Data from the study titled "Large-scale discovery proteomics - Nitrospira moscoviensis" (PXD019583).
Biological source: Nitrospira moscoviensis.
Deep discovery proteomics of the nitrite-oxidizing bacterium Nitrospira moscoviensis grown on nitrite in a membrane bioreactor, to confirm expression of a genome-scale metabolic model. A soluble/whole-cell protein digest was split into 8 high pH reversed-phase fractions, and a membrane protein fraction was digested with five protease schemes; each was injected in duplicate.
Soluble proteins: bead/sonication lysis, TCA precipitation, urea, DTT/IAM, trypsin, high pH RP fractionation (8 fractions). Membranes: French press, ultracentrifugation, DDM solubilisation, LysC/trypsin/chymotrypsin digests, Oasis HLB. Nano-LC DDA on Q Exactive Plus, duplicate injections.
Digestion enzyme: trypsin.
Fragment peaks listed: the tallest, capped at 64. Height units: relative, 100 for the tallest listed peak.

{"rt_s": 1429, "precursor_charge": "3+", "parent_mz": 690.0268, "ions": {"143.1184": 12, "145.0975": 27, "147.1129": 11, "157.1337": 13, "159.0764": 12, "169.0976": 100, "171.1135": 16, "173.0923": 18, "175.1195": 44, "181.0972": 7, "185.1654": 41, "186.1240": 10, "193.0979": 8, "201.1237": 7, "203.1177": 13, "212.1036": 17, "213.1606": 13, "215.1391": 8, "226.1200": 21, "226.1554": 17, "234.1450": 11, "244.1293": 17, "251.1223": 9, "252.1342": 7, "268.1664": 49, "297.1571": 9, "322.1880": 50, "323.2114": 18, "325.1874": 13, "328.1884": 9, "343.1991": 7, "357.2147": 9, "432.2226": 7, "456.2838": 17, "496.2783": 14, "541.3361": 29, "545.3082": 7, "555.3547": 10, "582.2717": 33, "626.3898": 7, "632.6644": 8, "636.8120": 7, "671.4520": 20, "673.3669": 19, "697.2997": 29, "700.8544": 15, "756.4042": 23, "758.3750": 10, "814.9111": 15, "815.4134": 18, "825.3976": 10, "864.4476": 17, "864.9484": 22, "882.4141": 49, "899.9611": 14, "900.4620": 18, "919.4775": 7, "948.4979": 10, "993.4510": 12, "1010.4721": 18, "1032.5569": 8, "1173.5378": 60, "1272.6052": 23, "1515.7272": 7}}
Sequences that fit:
  ATPAVLDKVYQGKDMEFR (99%)
Chemical formula: C92H146N24O28S
Share of listed intensity explained: 74%
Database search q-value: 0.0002
Source protein: Putative Quinol-cytochrome c reductase, FeS subunit, modulated with PRC-barrel (Modular protein) (NITMOv2_0734, A0A0K2G8A8)
Residues: 198-215
Fragment annotation: 175.1195 [y1 +R], 322.1880 [y2 +F], 226.1200 [y3 2+ +E], 582.2717 [y4 +M], 697.2997 [y5 +D], 825.3976 [y6 +K], 882.4141 [y7 +G], 1010.4721 [y8 +Q], 1173.5378 [y9 +Y], 1272.6052 [y10 +V], 636.8120 [y10 2+], 700.8544 [y11 2+ +K], 1515.7272 [y12 +D], 758.3750 [y12 2+], 814.9111 [y13 2+ +L], 864.4476 [y14 2+ +V], 899.9611 [y15 2+ +A], 948.4979 [y16 2+ +P], 632.6644 [y16 3+], 173.0923 [b2 +AT], 993.4510 [y8-NH3], 252.1342 [b3-H2O], 145.0975 [a2], 143.1184 [internal AV-CO], 169.0976 [internal PA], 171.1135 [internal AV], 185.1654 [internal VL-CO], 186.1240 [internal GK], 213.1606 [internal VL], 244.1293 [internal DK], 268.1664 [internal PAV], 328.1884 [internal VLD], 343.1991 [internal DKV], 357.2147 [internal LDK], 456.2838 [internal VLDK], 496.2783 [internal PAVLD], 815.4134 [y13 2+ isotope], 864.9484 [y14 2+ isotope], 900.4620 [y15 2+ isotope]